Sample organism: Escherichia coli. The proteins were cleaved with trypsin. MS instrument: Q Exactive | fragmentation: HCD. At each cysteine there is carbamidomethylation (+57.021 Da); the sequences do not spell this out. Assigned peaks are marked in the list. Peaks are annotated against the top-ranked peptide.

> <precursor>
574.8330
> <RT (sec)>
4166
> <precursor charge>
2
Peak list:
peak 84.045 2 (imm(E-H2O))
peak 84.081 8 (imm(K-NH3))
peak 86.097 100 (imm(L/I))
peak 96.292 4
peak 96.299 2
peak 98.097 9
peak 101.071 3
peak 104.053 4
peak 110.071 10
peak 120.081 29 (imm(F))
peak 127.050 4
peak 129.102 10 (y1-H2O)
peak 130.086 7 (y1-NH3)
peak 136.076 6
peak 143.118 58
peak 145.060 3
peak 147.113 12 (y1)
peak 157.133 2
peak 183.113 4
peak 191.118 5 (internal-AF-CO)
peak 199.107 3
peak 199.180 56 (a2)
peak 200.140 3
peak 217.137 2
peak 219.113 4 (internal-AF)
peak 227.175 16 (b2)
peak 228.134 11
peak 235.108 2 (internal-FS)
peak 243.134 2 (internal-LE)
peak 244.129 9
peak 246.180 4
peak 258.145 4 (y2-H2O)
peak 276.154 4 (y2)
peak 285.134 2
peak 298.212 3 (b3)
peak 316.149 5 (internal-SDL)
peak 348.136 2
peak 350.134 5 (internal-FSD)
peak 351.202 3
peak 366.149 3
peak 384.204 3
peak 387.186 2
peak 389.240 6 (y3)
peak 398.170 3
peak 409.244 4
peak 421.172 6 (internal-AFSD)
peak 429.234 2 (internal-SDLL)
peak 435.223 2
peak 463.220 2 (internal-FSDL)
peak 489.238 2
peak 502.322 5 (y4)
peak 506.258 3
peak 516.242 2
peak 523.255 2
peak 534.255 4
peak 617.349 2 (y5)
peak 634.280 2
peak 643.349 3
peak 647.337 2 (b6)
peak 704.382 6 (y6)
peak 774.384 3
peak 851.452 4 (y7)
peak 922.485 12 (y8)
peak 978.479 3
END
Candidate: LIAFSDLLEK
P(correct): 99%
Error: +2.2 ppm
Explained intensity: 63%
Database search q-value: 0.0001
Protein: 3-deoxy-D-manno-octulosonate 8-phosphate phosphatase KdsC (kdsC, P0ABZ5)
Protein positions: 103-112
Neutral mass: 1147.651 Da
Residues the ladder does not order: none